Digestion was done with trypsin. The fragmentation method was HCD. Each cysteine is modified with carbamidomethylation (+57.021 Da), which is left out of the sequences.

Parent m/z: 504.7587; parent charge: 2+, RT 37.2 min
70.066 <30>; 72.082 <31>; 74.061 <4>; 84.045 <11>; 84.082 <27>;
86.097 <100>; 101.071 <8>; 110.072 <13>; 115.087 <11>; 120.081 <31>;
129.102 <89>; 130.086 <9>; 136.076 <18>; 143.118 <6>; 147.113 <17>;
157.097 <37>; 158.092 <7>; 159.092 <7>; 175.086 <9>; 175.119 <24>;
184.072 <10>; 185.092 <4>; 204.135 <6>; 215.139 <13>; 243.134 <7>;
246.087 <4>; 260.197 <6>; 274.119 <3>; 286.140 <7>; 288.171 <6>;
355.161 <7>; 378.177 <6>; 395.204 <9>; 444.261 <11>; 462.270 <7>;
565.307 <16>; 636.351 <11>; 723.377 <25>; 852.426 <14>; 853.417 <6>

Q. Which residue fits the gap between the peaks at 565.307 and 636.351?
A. They sit 71.044 apart, and that matches alanine (A) (residue mass 71.037).

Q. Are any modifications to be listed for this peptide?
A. Yes, list carbamylation on the N-terminus.

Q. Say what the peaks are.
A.
86.097	L/I immonium
129.102	a_1+
157.097	b_1+
723.377	y_7+
175.119	y_1+
136.076	Y immonium
565.307	y_5+
852.426	y_8+
84.045	E-H2O immonium
636.351	y_6+
395.204	y_3+
355.161	b_3-H2O+
158.092	y_1-NH3+
286.140	b_2+
378.177	y_3-NH3+

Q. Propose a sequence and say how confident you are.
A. (carb)-LESAGLGYR (0.99)